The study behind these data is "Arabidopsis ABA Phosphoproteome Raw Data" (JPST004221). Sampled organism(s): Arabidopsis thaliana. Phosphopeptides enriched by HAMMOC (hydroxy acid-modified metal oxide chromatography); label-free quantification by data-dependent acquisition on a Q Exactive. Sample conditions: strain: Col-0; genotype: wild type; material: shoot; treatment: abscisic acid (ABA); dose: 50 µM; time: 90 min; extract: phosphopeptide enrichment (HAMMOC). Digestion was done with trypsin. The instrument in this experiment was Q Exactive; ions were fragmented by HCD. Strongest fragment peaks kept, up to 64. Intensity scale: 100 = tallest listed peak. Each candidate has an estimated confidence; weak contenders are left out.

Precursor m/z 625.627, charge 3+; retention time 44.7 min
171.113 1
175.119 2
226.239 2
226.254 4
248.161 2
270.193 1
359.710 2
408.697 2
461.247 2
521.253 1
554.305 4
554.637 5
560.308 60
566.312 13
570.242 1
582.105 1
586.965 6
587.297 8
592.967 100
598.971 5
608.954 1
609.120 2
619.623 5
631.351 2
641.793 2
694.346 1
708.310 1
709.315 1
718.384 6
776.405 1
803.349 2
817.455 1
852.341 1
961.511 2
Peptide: RLS[Phospho]RPGS[Phospho]GSVSGLASQR (0.95)
PTMs: phosphorylation on S3 and phosphorylation on S7
Chemical formula: C69H125N27O30P2
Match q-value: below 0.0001
Explained peaks:
175.12 y(1) +R
461.25 y(4) +ASQ
631.35 y(6) +GL
718.38 y(7) +S
817.46 y(8) +V
961.51 y(10) +GS
641.79 y(13)^2+ +PGS[Phospho]
803.35 y(15)^2+ +S[Phospho]R
270.19 b(2) +RL
248.16 b(4)-H3PO4^2+
408.70 b(7)-H3PO4^2+
570.24 b(10)-H2O^2+
694.35 b(14)-H3PO4^2+
592.97 precursor-H3PO4^3+
619.62 precursor-H2O^3+
171.11 int GL